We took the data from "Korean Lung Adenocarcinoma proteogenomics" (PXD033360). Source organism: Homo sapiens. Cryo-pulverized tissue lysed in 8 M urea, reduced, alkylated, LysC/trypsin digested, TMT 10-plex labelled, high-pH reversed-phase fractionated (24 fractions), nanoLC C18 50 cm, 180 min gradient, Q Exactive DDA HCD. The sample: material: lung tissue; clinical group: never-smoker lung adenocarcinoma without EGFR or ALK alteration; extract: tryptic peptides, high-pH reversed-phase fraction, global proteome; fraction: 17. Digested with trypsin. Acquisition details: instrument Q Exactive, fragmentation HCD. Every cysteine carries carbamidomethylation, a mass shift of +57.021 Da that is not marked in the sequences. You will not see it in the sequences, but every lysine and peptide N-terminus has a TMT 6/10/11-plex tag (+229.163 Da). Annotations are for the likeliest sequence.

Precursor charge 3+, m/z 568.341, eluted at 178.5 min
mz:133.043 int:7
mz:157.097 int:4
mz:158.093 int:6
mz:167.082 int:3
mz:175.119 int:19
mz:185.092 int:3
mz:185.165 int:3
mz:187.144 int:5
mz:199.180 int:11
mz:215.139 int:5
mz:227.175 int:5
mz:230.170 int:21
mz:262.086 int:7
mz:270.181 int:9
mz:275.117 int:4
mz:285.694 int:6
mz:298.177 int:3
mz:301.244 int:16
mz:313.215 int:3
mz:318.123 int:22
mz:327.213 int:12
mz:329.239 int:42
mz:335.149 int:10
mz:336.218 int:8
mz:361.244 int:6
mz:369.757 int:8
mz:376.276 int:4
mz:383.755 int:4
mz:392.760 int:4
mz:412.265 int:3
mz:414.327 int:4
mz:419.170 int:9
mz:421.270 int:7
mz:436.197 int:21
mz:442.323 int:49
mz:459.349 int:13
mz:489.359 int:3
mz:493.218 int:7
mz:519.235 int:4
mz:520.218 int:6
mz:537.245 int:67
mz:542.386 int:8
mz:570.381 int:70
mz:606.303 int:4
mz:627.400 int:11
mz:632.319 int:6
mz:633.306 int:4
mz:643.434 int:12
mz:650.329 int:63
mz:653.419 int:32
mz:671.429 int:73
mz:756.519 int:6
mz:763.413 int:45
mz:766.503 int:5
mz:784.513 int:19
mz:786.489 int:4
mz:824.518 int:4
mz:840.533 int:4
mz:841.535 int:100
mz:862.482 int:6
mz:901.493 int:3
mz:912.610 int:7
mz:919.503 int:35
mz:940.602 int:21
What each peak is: C(cam) immonium = 133.043; int(GV) = 157.097; y1-NH3 = 158.093; y1 = 175.119; int(TL-CO) = 187.144; int(LL-CO) = 199.180; int(TL) = 215.139; int(LL) = 227.175; tag ion = 230.170; int(TC) = 262.086; int(LGV) = 270.181; a1 = 301.244; y2-NH3 = 318.123; b1 = 329.239; y2 = 335.149; a2 = 414.327; y3-NH3 = 419.170; y3 = 436.197; b2 = 442.323; y4-H2O = 519.235; y4-NH3 = 520.218; y4 = 537.245; a3 = 542.386; b3 = 570.381; y5-H2O = 632.319; y5-NH3 = 633.306; a4 = 643.434; y5 = 650.329; b4-H2O = 653.419; b4 = 671.429; a5 = 756.519; y6 = 763.413; b5-H2O = 766.503; b5 = 784.513; b6 = 841.535; y7 = 862.482; y8-H2O = 901.493; a7 = 912.610; y8 = 919.503; b7 = 940.602
Matches:
1. VLQTLGVLLTTCR, very high
Modified residues: only the fixed ones
Elemental formula: C72[13C]4H136N19[15N]O21S
Calculated monoisotopic mass: 1702.0014 Da
Share of listed intensity explained: 87%
Bond coverage: 12 of 12
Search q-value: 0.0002
Source protein: Nucleotide exchange factor SIL1 (SIL1, Q9H173)
Protein's organism: Homo sapiens